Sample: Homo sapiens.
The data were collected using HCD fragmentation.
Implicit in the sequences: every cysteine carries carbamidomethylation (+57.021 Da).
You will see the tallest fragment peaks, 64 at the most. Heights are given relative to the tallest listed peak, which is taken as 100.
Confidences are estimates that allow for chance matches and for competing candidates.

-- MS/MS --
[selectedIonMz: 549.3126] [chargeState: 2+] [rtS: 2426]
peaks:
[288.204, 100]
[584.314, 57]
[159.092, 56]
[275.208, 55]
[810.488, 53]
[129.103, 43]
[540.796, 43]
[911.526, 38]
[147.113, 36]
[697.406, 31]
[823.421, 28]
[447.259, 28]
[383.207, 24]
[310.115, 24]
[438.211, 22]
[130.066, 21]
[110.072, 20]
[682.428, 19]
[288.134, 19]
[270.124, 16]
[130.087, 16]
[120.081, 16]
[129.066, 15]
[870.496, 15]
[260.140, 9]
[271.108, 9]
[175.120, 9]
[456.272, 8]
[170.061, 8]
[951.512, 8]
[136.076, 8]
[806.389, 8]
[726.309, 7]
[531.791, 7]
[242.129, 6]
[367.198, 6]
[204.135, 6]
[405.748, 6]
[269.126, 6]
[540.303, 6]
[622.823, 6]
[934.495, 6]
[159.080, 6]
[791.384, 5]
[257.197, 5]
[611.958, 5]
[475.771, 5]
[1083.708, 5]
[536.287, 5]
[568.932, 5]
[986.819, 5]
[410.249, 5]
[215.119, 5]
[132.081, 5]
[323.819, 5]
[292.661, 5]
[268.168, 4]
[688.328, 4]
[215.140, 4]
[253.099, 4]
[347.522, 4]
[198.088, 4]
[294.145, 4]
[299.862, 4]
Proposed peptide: WTLIHGDKK
Conf.: 99%
PTMs: none; Formula: C51H80N14O13; Error: +7.0 ppm; Matched intensity: 65%; Precursor neutral mass: 1096.611 Da; Order taken from the database: G6-D7
Matched peaks: 110.072 = Imm-H | 129.103 = y(1)-H2O | 130.087 = y(1)-NH3 | 147.113 = y(1) | 159.092 = Imm-W | 215.140 = internal TL | 257.197 = y(2)-H2O | 260.140 = a(2) | 270.124 = b(2)-H2O | 275.208 = y(2) | 288.134 = b(2) | 292.661 = y(5)^2 | 310.115 = internal HGD | 383.207 = b(3)-H2O | 405.748 = y(7)^2 | 438.211 = internal HGDK | 447.259 = y(4) | 456.272 = y(8)^2 | 540.303 = p-H2O^2 | 540.796 = p-NH3^2 | 584.314 = y(5) | 697.406 = y(6) | 810.488 = y(7) | 823.421 = b(7) | 911.526 = y(8) | 934.495 = b(8)-NH3 | 951.512 = b(8)